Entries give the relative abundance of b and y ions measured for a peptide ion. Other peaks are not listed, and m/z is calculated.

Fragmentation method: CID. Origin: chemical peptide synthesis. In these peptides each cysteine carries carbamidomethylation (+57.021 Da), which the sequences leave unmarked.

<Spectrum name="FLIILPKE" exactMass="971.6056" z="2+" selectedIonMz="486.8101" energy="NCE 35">
<data>
  <peak mass="148.060" h="1" annotation="y1"/>
  <peak mass="261.160" h="64" annotation="b2"/>
  <peak mass="276.155" h="10" annotation="y2"/>
  <peak mass="356.734" h="15" annotation="y6(2+)"/>
  <peak mass="373.208" h="38" annotation="y3"/>
  <peak mass="374.244" h="45" annotation="b3"/>
  <peak mass="413.276" h="3" annotation="y7(2+)"/>
  <peak mass="487.328" h="2" annotation="b4"/>
  <peak mass="599.376" h="65" annotation="y5"/>
  <peak mass="600.412" h="39" annotation="b5"/>
  <peak mass="712.460" h="100" annotation="y6"/>
  <peak mass="825.544" h="3" annotation="y7"/>
</data>
</Spectrum>

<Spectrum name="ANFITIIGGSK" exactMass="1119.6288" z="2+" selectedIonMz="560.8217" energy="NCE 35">
<data>
  <peak mass="186.087" h="9" annotation="b2"/>
  <peak mass="234.145" h="2" annotation="y2"/>
  <peak mass="287.682" h="4" annotation="y6(2+)"/>
  <peak mass="291.166" h="4" annotation="y3"/>
  <peak mass="333.156" h="30" annotation="b3"/>
  <peak mass="348.188" h="19" annotation="y4"/>
  <peak mass="394.747" h="2" annotation="y8(2+)"/>
  <peak mass="446.240" h="22" annotation="b4"/>
  <peak mass="461.272" h="24" annotation="y5"/>
  <peak mass="468.282" h="12" annotation="y9(2+)"/>
  <peak mass="525.303" h="13" annotation="y10(2+)"/>
  <peak mass="547.287" h="11" annotation="b5"/>
  <peak mass="574.356" h="18" annotation="y6"/>
  <peak mass="660.372" h="8" annotation="b6"/>
  <peak mass="675.404" h="100" annotation="y7"/>
  <peak mass="773.456" h="8" annotation="b7"/>
  <peak mass="788.488" h="47" annotation="y8"/>
  <peak mass="830.477" h="3" annotation="b8"/>
  <peak mass="887.499" h="2" annotation="b9"/>
  <peak mass="935.556" h="35" annotation="y9"/>
  <peak mass="974.531" h="5" annotation="b10"/>
</data>
</Spectrum>

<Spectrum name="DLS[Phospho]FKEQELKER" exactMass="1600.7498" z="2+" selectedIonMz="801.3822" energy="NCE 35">
<data>
  <peak mass="304.162" h="3" annotation="y2"/>
  <peak mass="401.725" h="2" annotation="y6(2+)"/>
  <peak mass="432.257" h="4" annotation="y3"/>
  <peak mass="466.246" h="2" annotation="y7(2+)"/>
  <peak mass="529.216" h="4" annotation="b8(2+)"/>
  <peak mass="530.293" h="2" annotation="y8(2+)"/>
  <peak mass="543.185" h="1" annotation="b4"/>
  <peak mass="545.341" h="11" annotation="y4"/>
  <peak mass="585.758" h="5" annotation="b9(2+)"/>
  <peak mass="603.828" h="41" annotation="y9(2+)"/>
  <peak mass="649.805" h="4" annotation="b10(2+)"/>
  <peak mass="671.280" h="3" annotation="b5"/>
  <peak mass="674.383" h="5" annotation="y5"/>
  <peak mass="687.327" h="15" annotation="y10(2+)"/>
  <peak mass="714.326" h="2" annotation="b11(2+)"/>
  <peak mass="743.869" h="100" annotation="y11(2+)"/>
  <peak mass="928.381" h="2" annotation="b7"/>
  <peak mass="931.484" h="16" annotation="y7"/>
  <peak mass="1059.579" h="10" annotation="y8"/>
  <peak mass="1170.508" h="2" annotation="b9"/>
  <peak mass="1206.648" h="7" annotation="y9"/>
  <peak mass="1427.645" h="2" annotation="b11"/>
</data>
</Spectrum>

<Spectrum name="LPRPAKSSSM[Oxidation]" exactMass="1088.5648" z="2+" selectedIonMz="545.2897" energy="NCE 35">
<data>
  <peak mass="166.053" h="24" annotation="y1"/>
  <peak mass="211.144" h="3" annotation="b2"/>
  <peak mass="253.085" h="27" annotation="y2"/>
  <peak mass="313.644" h="8" annotation="y6(2+)"/>
  <peak mass="332.219" h="8" annotation="b6(2+)"/>
  <peak mass="340.117" h="11" annotation="y3"/>
  <peak mass="362.171" h="5" annotation="y7(2+)"/>
  <peak mass="367.245" h="59" annotation="b3"/>
  <peak mass="375.735" h="11" annotation="b7(2+)"/>
  <peak mass="419.251" h="22" annotation="b8(2+)"/>
  <peak mass="427.149" h="54" annotation="y4"/>
  <peak mass="440.221" h="38" annotation="y8(2+)"/>
  <peak mass="462.767" h="78" annotation="b9(2+)"/>
  <peak mass="464.298" h="5" annotation="b4"/>
  <peak mass="488.748" h="35" annotation="y9(2+)"/>
  <peak mass="535.335" h="16" annotation="b5"/>
  <peak mass="555.244" h="5" annotation="y5"/>
  <peak mass="663.430" h="100" annotation="b6"/>
  <peak mass="723.334" h="51" annotation="y7"/>
  <peak mass="750.462" h="57" annotation="b7"/>
  <peak mass="837.494" h="30" annotation="b8"/>
  <peak mass="879.435" h="14" annotation="y8"/>
  <peak mass="924.526" h="46" annotation="b9"/>
</data>
</Spectrum>

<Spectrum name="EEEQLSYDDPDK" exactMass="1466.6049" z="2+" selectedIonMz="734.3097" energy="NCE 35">
<data>
  <peak mass="259.092" h="3" annotation="b2"/>
  <peak mass="262.140" h="2" annotation="y2"/>
  <peak mass="359.193" h="17" annotation="y3"/>
  <peak mass="388.135" h="2" annotation="b3"/>
  <peak mass="474.219" h="15" annotation="y4"/>
  <peak mass="516.194" h="3" annotation="b4"/>
  <peak mass="540.746" h="3" annotation="y9(2+)"/>
  <peak mass="589.246" h="25" annotation="y5"/>
  <peak mass="605.267" h="6" annotation="y10(2+)"/>
  <peak mass="629.278" h="14" annotation="b5"/>
  <peak mass="716.310" h="33" annotation="b6"/>
  <peak mass="752.310" h="45" annotation="y6"/>
  <peak mass="839.342" h="100" annotation="y7"/>
  <peak mass="879.373" h="3" annotation="b7"/>
  <peak mass="952.426" h="31" annotation="y8"/>
  <peak mass="994.400" h="4" annotation="b8"/>
  <peak mass="1080.484" h="7" annotation="y9"/>
  <peak mass="1109.427" h="6" annotation="b9"/>
  <peak mass="1209.527" h="7" annotation="y10"/>
  <peak mass="1321.507" h="1" annotation="b11"/>
</data>
</Spectrum>

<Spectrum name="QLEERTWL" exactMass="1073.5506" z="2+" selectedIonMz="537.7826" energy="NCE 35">
<data>
  <peak mass="242.150" h="8" annotation="b2"/>
  <peak mass="318.181" h="12" annotation="y2"/>
  <peak mass="419.229" h="4" annotation="y3"/>
  <peak mass="472.235" h="100" annotation="b7(2+)"/>
  <peak mass="500.235" h="8" annotation="b4"/>
  <peak mass="575.330" h="8" annotation="y4"/>
  <peak mass="704.373" h="12" annotation="y5"/>
  <peak mass="757.384" h="4" annotation="b6"/>
  <peak mass="833.415" h="15" annotation="y6"/>
  <peak mass="943.463" h="4" annotation="b7"/>
</data>
</Spectrum>

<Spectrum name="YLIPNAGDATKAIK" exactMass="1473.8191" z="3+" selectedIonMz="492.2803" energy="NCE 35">
<data>
  <peak mass="147.113" h="1" annotation="y1"/>
  <peak mass="260.197" h="1" annotation="y2"/>
  <peak mass="277.155" h="26" annotation="b2"/>
  <peak mass="331.234" h="1" annotation="y3"/>
  <peak mass="373.724" h="3" annotation="y7(2+)"/>
  <peak mass="390.239" h="9" annotation="b3"/>
  <peak mass="459.329" h="2" annotation="y4"/>
  <peak mass="543.301" h="54" annotation="y11(2+)"/>
  <peak mass="572.803" h="3" annotation="b11(2+)"/>
  <peak mass="599.843" h="100" annotation="y12(2+)"/>
  <peak mass="608.322" h="2" annotation="b12(2+)"/>
  <peak mass="631.414" h="2" annotation="y6"/>
  <peak mass="656.385" h="5" annotation="y13(2+)"/>
  <peak mass="664.864" h="1" annotation="b13(2+)"/>
</data>
</Spectrum>

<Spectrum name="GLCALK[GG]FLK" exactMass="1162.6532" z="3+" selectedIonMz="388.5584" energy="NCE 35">
<data>
  <peak mass="147.113" h="3" annotation="y1"/>
  <peak mass="171.113" h="8" annotation="b2"/>
  <peak mass="260.197" h="3" annotation="y2"/>
  <peak mass="325.205" h="6" annotation="y4(2+)"/>
  <peak mass="331.143" h="4" annotation="b3"/>
  <peak mass="379.205" h="4" annotation="b6(2+)"/>
  <peak mass="381.747" h="5" annotation="y5(2+)"/>
  <peak mass="402.181" h="1" annotation="b4"/>
  <peak mass="407.265" h="7" annotation="y3"/>
  <peak mass="417.266" h="14" annotation="y6(2+)"/>
  <peak mass="452.739" h="1" annotation="b7(2+)"/>
  <peak mass="497.281" h="100" annotation="y7(2+)"/>
  <peak mass="509.281" h="1" annotation="b8(2+)"/>
  <peak mass="515.265" h="3" annotation="b5"/>
  <peak mass="553.823" h="1" annotation="y8(2+)"/>
  <peak mass="649.403" h="2" annotation="y4"/>
</data>
</Spectrum>